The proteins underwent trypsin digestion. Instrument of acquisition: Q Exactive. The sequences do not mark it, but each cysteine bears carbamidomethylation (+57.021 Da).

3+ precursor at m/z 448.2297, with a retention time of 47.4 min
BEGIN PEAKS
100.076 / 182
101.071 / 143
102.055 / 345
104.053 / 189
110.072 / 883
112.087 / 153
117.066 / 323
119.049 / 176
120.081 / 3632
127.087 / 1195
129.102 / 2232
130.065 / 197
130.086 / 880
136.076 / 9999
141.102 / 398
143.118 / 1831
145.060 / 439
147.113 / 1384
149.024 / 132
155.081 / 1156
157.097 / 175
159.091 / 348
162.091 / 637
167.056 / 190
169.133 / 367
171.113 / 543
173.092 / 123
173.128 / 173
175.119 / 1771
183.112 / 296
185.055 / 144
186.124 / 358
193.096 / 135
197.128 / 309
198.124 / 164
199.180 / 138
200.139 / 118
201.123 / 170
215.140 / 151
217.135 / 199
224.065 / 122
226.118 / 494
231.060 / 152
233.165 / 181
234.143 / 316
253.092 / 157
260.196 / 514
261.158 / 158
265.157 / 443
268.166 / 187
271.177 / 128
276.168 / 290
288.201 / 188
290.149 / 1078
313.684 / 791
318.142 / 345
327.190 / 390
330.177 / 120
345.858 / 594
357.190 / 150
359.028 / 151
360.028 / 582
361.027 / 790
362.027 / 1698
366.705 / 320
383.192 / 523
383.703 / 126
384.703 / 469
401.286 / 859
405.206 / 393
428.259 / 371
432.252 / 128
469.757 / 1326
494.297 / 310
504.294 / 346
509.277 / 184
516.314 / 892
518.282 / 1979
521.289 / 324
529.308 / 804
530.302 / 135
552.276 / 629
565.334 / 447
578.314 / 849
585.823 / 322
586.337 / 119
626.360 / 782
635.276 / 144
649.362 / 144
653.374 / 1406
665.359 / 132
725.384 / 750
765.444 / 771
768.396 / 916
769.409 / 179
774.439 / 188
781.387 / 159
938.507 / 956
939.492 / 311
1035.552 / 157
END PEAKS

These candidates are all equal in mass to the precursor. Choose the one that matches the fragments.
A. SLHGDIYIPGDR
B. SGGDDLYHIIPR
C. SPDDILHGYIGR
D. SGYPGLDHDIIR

D
For the b and y ions, the match counts are 3 for A, 2 for B, 1 for C and 13 for D.

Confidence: confident
Fragment assignments: 110.072: imm(H); 112.087: imm(R-NH3); 117.066: a2; 136.076: imm(Y); 145.060: b2; 175.119: y1; 268.166: internal-PGL; 271.177: y2-NH3; 288.201: y2; 318.142: internal-GYP; 327.190: y5^2; 345.858: y9^3; 383.192: internal-PGLD; 384.703: y6^2; 401.286: y3; 469.757: y8^2; 509.277: y9-H2O^2; 516.314: y4; 518.282: y9^2; 635.276: internal-PGLDHD; 653.374: y5; 768.396: y6; 938.507: y8; 1035.552: y9